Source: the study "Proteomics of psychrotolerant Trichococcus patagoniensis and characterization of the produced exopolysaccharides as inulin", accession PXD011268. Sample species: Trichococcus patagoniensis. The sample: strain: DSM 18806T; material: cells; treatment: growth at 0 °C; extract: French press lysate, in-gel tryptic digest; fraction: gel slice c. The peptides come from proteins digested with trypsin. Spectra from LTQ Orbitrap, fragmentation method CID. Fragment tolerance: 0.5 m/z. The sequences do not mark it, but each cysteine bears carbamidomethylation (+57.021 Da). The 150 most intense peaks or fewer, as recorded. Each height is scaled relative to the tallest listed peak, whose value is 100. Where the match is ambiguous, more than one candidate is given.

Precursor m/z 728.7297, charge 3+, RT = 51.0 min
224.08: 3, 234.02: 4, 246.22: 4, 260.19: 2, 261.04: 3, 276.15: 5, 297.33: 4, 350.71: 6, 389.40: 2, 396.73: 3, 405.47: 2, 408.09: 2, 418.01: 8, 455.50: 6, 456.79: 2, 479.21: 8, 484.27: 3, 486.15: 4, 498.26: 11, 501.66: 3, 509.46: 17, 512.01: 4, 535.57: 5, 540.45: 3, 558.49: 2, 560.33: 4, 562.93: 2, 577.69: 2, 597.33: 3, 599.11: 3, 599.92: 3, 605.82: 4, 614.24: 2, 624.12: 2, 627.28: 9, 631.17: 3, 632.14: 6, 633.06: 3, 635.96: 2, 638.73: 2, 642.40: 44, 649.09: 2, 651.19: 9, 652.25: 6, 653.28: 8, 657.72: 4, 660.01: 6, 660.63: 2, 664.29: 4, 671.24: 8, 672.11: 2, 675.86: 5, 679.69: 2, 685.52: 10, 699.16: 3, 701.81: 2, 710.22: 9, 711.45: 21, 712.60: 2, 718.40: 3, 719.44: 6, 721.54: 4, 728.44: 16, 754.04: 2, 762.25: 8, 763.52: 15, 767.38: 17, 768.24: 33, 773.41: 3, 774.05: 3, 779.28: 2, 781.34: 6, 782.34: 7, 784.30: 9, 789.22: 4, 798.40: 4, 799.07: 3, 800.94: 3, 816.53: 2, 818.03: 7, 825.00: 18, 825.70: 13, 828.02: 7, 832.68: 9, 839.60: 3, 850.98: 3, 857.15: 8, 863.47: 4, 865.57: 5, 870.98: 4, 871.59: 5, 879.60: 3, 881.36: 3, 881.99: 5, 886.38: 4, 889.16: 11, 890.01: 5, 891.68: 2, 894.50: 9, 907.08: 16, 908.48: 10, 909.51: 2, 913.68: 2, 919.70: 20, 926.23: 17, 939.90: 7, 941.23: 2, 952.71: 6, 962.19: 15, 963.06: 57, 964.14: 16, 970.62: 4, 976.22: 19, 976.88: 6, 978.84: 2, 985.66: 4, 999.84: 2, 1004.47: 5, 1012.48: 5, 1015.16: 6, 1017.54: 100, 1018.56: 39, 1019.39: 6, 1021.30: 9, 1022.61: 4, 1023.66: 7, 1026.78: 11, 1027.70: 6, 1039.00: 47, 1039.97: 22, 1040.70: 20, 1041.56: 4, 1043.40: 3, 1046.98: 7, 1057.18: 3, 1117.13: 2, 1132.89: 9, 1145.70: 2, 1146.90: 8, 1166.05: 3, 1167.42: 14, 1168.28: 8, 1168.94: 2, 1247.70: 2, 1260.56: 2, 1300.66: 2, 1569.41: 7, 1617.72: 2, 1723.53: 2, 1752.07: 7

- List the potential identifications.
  {"MEFKDFQLKPFLLEAISK": 0.99}

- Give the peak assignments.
  y2 = 234.02; b2 = 261.04; b3 = 408.09; y4 = 418.01; y9++ = 509.46; y16+++ or y6-H2O = 642.40; b5 = 651.19; y13++ = 767.38; y7 = 773.41; y14++ = 825.00; y15++ = 889.16; b15++ = 919.70; b7 = 926.23; y16++ = 962.19; b16++ = 976.22; y9 = 1017.54; y9 iso1 = 1018.56; b8-H2O = 1021.30; y17++ = 1026.78; b9 = 1167.42; b9 iso1 = 1168.28

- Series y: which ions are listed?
  y2, y4, y7, y9, y13, y14, y15, y16 and y17.

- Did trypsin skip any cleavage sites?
  The number of missed sites is 1: after K4.

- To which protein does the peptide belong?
  DEAD-box ATP-dependent RNA helicase CshB (cshB, A0A2T5ILC8), residues 1 to 18.

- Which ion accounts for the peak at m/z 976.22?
  The ion at m/z 976.22 is b16++, corresponding to the first 16 residues (MEFKDFQLKPFLLEAI), charge 2+.